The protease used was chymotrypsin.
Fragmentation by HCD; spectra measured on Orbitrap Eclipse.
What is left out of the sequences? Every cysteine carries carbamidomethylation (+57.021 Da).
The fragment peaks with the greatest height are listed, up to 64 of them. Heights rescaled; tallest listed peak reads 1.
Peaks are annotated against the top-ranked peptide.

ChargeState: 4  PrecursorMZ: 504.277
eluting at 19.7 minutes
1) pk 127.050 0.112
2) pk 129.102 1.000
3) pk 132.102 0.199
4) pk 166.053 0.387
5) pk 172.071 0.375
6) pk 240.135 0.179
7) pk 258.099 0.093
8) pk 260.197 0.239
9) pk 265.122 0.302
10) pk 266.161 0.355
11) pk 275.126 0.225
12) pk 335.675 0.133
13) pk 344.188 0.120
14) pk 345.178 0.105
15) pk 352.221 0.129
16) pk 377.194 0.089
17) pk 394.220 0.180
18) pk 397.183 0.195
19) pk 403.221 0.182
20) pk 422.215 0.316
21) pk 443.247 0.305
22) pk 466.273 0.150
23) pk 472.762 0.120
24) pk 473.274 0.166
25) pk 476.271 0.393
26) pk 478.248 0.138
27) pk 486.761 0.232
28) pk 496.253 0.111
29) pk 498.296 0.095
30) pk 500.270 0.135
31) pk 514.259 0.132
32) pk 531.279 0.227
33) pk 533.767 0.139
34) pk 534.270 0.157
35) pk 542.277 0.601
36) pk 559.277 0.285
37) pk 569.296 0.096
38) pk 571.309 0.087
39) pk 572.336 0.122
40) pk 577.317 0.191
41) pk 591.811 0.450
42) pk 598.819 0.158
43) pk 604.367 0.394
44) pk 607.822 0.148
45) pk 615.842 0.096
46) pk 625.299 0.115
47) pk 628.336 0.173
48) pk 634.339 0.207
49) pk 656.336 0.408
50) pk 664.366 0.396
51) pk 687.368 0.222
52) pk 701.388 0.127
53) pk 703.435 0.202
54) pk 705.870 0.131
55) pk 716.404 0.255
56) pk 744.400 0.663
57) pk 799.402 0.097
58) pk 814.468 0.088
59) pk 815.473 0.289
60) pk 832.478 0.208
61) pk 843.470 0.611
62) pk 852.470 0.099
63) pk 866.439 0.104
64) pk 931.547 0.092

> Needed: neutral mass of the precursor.
Take the m/z, subtract 1.00728, multiply what remains by 4, and you get 2013.079 Da.

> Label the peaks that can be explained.
  132.102 y_1
  172.071 b_2
  260.197 y_2
  266.161 HK internal
  275.126 HH internal
  335.675 b_6-NH3++
  344.188 b_6++
  345.178 KSE internal
  352.221 y_6++
  394.220 a_4
  397.183 PGGGQ internal
  403.221 HHK internal
  422.215 b_4
  443.247 y_13+++
  466.273 y_8++
  473.274 KSEK internal
  476.271 y_4
  478.248 b_10++
  496.253 PGGGQV internal
  500.270 HHKP internal
  531.279 a_5
  533.767 b_11-NH3++
  534.270 b_11-NH3++ isotope
  542.277 b_11++
  559.277 b_5
  577.317 y_16+++
  591.811 b_12++
  604.367 y_5
  615.842 y_12++
  628.336 b_18+++
  656.336 b_13++
  664.366 y_13++
  687.368 b_6
  703.435 y_6
  705.870 b_14++
  814.468 y_7-H2O
  832.478 y_7
  931.547 y_8

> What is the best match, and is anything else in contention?
GNIHHKPGGGQVEVKSEKL
Reliability: 99%
Other possibilities: none found

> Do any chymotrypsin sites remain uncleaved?
None.

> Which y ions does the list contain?
y1, y2, y4, y5, y6, y7, y8, y12, y13 and y16.

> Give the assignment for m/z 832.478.
m/z 832.478: y_7, the last 7 residues (EVKSEKL), charge 1+.

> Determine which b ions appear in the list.
b2, b4, b5, b6, b10, b11, b12, b13, b14 and b18.